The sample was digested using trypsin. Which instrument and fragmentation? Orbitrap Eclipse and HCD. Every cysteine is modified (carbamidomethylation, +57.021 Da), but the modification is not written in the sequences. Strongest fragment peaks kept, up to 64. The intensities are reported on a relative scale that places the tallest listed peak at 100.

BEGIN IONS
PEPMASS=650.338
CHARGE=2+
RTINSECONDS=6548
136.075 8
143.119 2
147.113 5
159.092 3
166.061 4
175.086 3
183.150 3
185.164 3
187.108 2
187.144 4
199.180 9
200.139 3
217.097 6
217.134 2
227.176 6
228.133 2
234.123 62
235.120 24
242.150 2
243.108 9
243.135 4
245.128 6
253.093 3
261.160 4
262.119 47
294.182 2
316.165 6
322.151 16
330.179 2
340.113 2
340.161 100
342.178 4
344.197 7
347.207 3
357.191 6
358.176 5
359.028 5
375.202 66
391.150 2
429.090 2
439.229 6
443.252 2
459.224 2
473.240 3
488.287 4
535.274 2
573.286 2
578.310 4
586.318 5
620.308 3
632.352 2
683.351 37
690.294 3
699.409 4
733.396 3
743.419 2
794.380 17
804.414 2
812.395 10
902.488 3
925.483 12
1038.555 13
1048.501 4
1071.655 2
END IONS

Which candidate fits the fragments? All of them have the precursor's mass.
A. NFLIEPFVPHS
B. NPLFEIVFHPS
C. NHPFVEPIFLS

NFLIEPFVPHS, listed as A. Matched b and y ions by option: 11 for A, 1 for B and 0 for C.

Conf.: 99%
Labelled peaks: [(243.108, "y_2+"), (340.161, "y_3+"), (439.229, "y_4+"), (683.351, "y_6+"), (342.178, "y_6++"), (812.395, "y_7+"), (925.483, "y_8+"), (1038.555, "y_9+"), (262.119, "b_2+"), (375.202, "b_3+"), (488.287, "b_4+"), (322.151, "y_3-H2O+"), (794.380, "y_7-H2O+"), (357.191, "b_3-H2O+"), (358.176, "b_3-NH3+"), (234.123, "a_2+"), (347.207, "a_3+"), (199.180, "internal-LI-CO"), (217.134, "internal-PF-CO"), (227.176, "internal-LI"), (235.120, "internal-PH"), (243.135, "internal-IE"), (245.128, "internal-PF"), (261.160, "internal-FL"), (344.197, "internal-PFV"), (473.240, "internal-EPFV"), (578.310, "internal-PFVPH")]